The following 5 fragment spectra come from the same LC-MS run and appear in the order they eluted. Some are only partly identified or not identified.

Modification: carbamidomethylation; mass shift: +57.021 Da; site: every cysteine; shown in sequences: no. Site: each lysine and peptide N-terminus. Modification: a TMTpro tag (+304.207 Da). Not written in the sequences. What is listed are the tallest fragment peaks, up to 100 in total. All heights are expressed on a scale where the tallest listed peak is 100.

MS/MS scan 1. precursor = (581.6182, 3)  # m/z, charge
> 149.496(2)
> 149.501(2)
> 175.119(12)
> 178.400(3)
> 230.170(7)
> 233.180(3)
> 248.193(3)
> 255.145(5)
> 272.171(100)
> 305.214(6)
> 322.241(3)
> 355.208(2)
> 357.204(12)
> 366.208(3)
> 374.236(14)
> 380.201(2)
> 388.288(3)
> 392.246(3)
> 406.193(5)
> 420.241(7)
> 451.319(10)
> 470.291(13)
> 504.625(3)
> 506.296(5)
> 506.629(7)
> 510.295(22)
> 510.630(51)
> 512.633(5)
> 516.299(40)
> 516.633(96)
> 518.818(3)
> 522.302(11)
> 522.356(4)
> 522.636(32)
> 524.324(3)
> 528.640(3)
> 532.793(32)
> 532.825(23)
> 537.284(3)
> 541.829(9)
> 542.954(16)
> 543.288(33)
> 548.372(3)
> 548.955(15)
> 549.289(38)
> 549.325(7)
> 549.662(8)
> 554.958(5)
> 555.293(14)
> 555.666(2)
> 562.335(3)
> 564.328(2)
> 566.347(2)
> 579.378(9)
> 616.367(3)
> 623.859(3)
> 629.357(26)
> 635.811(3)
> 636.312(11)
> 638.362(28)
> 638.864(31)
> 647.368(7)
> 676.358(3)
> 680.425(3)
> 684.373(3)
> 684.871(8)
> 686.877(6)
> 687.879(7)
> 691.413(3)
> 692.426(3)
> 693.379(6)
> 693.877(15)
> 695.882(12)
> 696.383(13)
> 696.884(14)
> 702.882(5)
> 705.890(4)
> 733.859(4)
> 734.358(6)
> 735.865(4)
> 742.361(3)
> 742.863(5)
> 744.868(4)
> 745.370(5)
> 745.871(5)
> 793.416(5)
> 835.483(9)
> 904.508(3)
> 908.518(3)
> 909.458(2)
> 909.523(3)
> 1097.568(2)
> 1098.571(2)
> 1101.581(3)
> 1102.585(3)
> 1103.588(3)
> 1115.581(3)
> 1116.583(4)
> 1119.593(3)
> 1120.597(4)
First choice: DSKPSS[Phospho]T[Phospho]PR - 70% / DSKPS[Phospho]ST[Phospho]PR - 25%
Peak labels under the best match: 175.12 is y1+; 255.15 is y2-NH3+; 272.17 is y2+; 305.21 is cleaved tag; 355.21 is y3-H3PO4+; 392.25 is a1+; 420.24 is b1+; 470.29 is b3++; 518.82 is b4++; 548.96 is precursor-H3PO4+++; 562.34 is b5++

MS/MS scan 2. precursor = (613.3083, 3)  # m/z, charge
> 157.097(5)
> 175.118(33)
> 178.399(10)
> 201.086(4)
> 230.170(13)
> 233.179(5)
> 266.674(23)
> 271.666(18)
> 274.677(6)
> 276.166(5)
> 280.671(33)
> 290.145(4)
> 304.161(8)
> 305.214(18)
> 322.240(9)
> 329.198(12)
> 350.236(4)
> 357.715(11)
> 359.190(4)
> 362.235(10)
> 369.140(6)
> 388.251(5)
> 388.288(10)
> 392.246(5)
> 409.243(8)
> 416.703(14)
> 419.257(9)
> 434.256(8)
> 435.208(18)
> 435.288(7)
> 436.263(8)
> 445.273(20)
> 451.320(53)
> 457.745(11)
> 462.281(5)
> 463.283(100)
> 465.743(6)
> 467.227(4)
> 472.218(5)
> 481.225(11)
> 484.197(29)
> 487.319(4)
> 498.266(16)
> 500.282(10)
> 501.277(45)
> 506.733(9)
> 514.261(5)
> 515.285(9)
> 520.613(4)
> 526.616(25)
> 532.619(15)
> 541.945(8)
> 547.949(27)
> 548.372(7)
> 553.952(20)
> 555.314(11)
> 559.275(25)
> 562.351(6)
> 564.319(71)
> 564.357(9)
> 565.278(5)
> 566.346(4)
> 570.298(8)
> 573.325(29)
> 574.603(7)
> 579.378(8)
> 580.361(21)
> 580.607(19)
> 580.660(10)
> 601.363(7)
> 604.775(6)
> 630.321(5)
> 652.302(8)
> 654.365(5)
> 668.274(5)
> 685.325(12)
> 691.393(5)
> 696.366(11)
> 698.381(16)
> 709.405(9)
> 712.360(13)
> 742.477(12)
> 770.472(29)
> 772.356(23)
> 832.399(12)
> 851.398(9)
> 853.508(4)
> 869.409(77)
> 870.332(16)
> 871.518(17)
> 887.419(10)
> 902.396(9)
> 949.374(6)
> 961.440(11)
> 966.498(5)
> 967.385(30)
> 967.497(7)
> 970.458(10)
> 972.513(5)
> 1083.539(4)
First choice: GTPPLTPSDS[Phospho]PQTR - 99%
Modifications: phosphorylation on S10
Precursor mass error: +4.7 ppm
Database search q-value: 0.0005
Order not shown by the fragments: P3-L5, S8-D9, P11-Q12
Peak labels: 175.12 is y1+; 276.17 is y2+; 305.21 is cleaved tag; 362.24 is b1+; 409.24 is int TPPL; 435.21 is y8-H3PO4++; 435.29 is a2+; 445.27 is b2-H2O+; 463.28 is b2+; 484.20 is y8++; 501.28 is y4+; 570.30 is y5-H3PO4+; 668.27 is y5+; 685.33 is y6-H3PO4+; 742.48 is a5+; 770.47 is b5+; 772.36 is y7-H3PO4+; 853.51 is b6-H2O+; 869.41 is y8-H3PO4+; 870.33 is y7+; 871.52 is b6+; 949.37 is y8-H2O+; 967.39 is y8+; 970.46 is y9-H3PO4+; 1083.54 is y10-H3PO4+

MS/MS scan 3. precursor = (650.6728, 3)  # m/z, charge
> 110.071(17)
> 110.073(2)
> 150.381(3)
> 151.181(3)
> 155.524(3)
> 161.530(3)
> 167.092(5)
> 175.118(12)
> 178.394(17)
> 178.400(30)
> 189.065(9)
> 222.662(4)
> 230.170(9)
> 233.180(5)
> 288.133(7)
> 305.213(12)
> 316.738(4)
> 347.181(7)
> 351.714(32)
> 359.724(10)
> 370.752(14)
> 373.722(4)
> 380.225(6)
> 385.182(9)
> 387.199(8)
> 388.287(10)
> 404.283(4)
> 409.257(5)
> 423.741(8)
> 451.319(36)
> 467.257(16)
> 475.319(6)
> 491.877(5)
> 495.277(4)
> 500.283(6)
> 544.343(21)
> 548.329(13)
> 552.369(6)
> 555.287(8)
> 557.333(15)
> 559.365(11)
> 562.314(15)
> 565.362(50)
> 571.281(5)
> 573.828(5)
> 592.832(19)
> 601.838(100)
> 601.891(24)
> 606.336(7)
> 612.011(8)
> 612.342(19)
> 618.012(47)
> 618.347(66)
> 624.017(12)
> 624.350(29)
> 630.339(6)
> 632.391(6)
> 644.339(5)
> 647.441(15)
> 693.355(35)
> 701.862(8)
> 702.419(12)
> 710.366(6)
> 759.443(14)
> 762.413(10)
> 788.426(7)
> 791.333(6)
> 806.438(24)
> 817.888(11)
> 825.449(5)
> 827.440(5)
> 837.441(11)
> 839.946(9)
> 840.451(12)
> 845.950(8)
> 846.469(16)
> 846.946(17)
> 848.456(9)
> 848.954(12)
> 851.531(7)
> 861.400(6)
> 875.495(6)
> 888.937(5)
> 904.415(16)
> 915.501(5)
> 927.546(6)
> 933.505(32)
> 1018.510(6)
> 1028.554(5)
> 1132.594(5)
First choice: STS[Phospho]MLISSGHNK - 50% / S[Phospho]TSMLISSGHNK - 25% / ST[Phospho]SMLISSGHNK - 20%
Peak labels under the best match: 110.07 is imm. H; 305.21 is cleaved tag; 351.71 is y3++; 380.23 is y4++; 423.74 is y5++; 451.32 is y1+; 467.26 is y6++; 562.31 is b3-H3PO4+; 565.36 is y2+; 618.01 is precursor-H3PO4+++; 618.35 is precursor-H3PO4+++ M+1; 644.34 is b10-H3PO4++; 693.36 is b4-H3PO4+; 702.42 is y3+; 759.44 is y4+; 791.33 is b4+; 806.44 is b5-H3PO4+; 846.47 is y5+; 904.42 is b5+; 915.50 is y6-H2O+; 933.51 is y6+

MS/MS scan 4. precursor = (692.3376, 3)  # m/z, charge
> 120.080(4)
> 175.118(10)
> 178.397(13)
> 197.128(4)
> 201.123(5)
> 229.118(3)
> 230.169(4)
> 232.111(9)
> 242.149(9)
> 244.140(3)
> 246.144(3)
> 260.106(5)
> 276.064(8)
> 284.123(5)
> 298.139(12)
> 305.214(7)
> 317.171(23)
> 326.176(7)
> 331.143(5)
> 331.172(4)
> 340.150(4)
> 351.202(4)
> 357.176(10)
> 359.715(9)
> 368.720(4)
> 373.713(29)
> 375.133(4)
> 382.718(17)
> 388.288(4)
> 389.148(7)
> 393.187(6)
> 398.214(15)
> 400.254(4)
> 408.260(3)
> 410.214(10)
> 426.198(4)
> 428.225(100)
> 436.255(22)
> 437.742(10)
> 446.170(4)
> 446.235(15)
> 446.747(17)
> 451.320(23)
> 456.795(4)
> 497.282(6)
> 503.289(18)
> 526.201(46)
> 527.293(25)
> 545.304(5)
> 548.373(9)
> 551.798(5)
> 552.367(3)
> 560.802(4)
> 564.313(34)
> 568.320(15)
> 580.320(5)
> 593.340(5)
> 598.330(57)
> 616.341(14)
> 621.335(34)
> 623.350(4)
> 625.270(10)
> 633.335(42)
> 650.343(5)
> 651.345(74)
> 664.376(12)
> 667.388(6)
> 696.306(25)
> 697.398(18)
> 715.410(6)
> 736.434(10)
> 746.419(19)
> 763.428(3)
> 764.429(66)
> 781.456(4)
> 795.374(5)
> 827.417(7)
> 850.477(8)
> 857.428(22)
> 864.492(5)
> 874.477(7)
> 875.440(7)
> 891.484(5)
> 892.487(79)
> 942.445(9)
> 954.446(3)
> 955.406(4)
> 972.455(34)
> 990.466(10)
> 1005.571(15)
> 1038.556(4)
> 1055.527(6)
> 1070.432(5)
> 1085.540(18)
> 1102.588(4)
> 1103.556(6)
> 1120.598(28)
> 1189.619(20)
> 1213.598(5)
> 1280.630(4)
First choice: MQSLQLDCVAVPSS[Phospho]R - 85% / MQSLQLDCVAVPS[Phospho]SR - 15%
Modifications: phosphorylation on S14
Precursor mass error: -0.2 ppm
Order not shown by the fragments: P12-S14
Peak labels under the best match: 175.12 is y1+; 197.13 is int VP; 201.12 is int SL; 229.12 is int LD; 232.11 is int CV-CO; 242.15 is int LQ; 244.14 is y2-H3PO4+; 260.11 is int CV; 276.06 is int DC; 305.21 is cleaved tag; 331.14 is int CVA; 331.17 is y3-H3PO4+; 357.18 is int QLD; 375.13 is int DCV; 389.15 is int LDC; 408.26 is a1+; 428.23 is y4-H3PO4+; 436.26 is b1+; 446.17 is int DCVA; 526.20 is y4+; 527.29 is y5-H3PO4+; 564.31 is b2+; 598.33 is y6-H3PO4+; 623.35 is a3+; 625.27 is y5+; 633.34 is b3-H2O+; 651.35 is b3+; 696.31 is y6+; 697.40 is y7-H3PO4+; 736.43 is a4+; 746.42 is b4-H2O+; 764.43 is b4+; 795.37 is y7+; 857.43 is y8-H3PO4+; 864.49 is a5+; 874.48 is b5-H2O+; 892.49 is b5+; 955.41 is y8+; 972.46 is y9-H3PO4+; 1005.57 is b6+; 1070.43 is y9+; 1085.54 is y10-H3PO4+; 1102.59 is b7-H2O+; 1120.60 is b7+; 1213.60 is y11-H3PO4+; 1280.63 is b8+

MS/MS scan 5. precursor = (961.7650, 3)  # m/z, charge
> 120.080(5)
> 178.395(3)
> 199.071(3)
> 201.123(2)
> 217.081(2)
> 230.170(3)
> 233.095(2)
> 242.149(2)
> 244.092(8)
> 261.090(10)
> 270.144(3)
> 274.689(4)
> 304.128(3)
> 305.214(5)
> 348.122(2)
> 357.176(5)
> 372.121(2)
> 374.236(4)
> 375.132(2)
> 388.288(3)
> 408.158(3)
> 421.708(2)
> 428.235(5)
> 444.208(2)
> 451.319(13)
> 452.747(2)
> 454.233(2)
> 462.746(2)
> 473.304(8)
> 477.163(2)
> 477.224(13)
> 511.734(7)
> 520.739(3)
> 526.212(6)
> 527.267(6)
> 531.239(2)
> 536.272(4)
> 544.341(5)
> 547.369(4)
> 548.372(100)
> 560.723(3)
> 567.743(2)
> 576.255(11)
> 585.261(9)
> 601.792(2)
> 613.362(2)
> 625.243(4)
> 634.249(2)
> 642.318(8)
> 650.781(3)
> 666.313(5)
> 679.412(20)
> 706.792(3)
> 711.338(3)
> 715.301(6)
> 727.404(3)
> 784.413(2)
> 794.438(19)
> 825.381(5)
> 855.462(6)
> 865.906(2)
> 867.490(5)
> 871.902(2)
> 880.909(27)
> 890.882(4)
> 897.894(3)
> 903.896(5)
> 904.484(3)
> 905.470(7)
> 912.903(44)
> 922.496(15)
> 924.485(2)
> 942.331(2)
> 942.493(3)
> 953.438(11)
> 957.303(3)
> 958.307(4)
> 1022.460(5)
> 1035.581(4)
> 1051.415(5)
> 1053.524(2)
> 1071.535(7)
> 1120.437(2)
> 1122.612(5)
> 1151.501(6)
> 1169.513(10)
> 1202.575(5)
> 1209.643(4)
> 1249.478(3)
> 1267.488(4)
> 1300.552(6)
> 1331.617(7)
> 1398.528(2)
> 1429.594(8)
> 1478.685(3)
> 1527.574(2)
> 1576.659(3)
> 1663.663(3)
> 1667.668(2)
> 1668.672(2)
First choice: S[Phospho]VAS[Phospho]NQSEMEFSSLQDMPK - 99%
Modifications: phosphorylation on S1 and phosphorylation on S4
Precursor mass error: -1.2 ppm
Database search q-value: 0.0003
Order not shown by the fragments: S1-A3, S4-Q6, S7-E8
Peak labels: 120.08 is imm. F; 199.07 is int SE-H2O; 201.12 is int SL; 217.08 is int SE; 233.10 is int EM-CO; 242.15 is int LQ; 244.09 is int QD; 261.09 is int EM; 274.69 is y2++; 305.21 is cleaved tag; 348.12 is int SEM; 357.18 is int LQD; 375.13 is int QDM; 408.16 is int MEF; 444.21 is int SLQD; 451.32 is y1+; 452.75 is y5-H2O++; 473.30 is b2-H3PO4+; 477.16 is int SEME; 544.34 is b3-H3PO4+; 548.37 is y2+; 642.32 is b3+; 679.41 is y3+; 711.34 is b4-H3PO4+; 794.44 is y4+; 825.38 is b5-H3PO4+; 904.48 is y5-H2O+; 905.47 is y5-NH3+; 922.50 is y5+; 953.44 is b6-H3PO4+; 1035.58 is y6+; 1051.42 is b6+; 1120.44 is b7-H2O+; 1122.61 is y7+; 1169.51 is b8-H3PO4+; 1209.64 is y8+; 1249.48 is b8-H2O+; 1267.49 is b8+; 1300.55 is b9-H3PO4+; 1398.53 is b9+; 1429.59 is b10-H3PO4+; 1527.57 is b10+; 1576.66 is b11-H3PO4+

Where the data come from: Source species: Homo sapiens. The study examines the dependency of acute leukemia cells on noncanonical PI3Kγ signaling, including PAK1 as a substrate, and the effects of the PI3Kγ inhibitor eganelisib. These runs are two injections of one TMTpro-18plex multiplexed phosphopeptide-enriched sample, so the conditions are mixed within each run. Sample details: extract: phosphopeptide enrichment (Fe-NTA). Enzyme used for proteolysis: trypsin. The instrument in this experiment was Orbitrap Fusion Lumos; ions were fragmented by HCD.